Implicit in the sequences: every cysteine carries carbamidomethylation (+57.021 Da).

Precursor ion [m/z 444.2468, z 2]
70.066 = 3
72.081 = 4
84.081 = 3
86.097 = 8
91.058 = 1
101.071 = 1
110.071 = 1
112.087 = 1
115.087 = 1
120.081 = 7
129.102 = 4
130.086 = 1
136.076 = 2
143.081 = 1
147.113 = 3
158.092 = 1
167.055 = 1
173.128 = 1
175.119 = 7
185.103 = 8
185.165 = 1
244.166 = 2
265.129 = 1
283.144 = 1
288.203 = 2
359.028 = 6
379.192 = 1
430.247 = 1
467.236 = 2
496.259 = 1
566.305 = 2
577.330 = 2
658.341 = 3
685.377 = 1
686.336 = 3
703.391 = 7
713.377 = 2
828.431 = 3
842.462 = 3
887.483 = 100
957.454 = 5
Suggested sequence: [Formyl]-RPANVFR - 80%
Observed mass: 886.479 Da
What each peak is:
70.066 imm(P)
72.081 imm(V)
112.087 imm(R-NH3)
120.081 imm(F)
158.092 y1-NH3
175.119 y1
185.103 b1
265.129 b2-NH3
467.236 b4
566.305 b5
685.377 a6
703.391 y6
713.377 b6
887.483 precursor

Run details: Sample species: Arabidopsis thaliana. Sample details: strain: Col-0; material: root; treatment: biotin 150 µM, 1 h; extract: streptavidin pull-down of biotinylated proteins. Enzyme: trypsin. MS used: Q Exactive HF. Charge deconvolution was applied to those fragments whose charge was readable.